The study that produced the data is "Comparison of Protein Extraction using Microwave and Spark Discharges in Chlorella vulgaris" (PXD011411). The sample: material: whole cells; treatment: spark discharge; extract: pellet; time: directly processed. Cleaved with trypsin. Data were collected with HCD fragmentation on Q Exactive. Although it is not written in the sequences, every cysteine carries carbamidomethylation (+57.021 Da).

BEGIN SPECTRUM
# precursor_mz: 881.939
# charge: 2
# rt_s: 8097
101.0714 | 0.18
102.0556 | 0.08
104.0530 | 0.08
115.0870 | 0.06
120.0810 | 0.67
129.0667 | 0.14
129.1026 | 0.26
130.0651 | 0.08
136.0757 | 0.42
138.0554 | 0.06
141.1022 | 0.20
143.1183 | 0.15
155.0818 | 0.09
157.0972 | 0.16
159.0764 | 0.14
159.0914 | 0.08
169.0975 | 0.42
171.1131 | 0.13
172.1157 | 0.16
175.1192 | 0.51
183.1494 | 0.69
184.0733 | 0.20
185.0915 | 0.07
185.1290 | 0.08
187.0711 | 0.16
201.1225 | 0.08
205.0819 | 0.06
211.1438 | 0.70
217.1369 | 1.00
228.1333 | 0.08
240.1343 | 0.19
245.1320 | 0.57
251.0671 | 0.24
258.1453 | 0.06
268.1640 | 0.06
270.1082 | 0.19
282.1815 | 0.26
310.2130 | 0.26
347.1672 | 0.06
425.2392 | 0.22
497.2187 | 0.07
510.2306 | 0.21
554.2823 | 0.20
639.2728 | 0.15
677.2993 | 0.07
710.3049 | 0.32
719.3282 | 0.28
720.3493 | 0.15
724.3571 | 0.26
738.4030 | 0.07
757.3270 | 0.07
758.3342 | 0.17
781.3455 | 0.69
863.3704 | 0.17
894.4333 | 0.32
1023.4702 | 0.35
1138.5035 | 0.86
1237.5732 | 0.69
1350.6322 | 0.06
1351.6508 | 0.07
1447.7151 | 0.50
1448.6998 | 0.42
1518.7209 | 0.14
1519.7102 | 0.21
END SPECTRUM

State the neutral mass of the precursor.
1761.863 Da, calculated as (m/z − 1.00728) × 2.

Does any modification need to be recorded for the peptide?
No modification to report.

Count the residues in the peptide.
16 amino acid residues.

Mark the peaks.
y1+ +R at 175.1192; y3+ +GD at 347.1672; y4+ +Y at 510.2306; y5+ +E at 639.2728; y6+ +A at 710.3049; y7+ +A at 781.3455; y8+ +I at 894.4333; y9+ +E at 1023.4702; y10+ +D at 1138.5035; y11+ +V at 1237.5732; y13+ +PL at 1447.7151; y13++ at 724.3571; b2+ +MI at 245.1320; a2+ at 217.1369; internal-AP-CO at 141.1022; internal-AP at 169.0975; internal-PL-CO at 183.1494; internal-IA at 185.1290; internal-PL at 211.1438; internal-IAP at 282.1815; internal-PLV at 310.2130; internal-PLVD at 425.2392; internal-PLVDE at 554.2823; Imm-E at 102.0556; Imm-M at 104.0530; Imm-Y at 136.0757

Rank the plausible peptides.
MIAPLVDEIAAEYGDR (near certain)

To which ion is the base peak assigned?
That peak, m/z 217.1369, is a2+: the first 2 residues (MI), charge 1+, minus CO.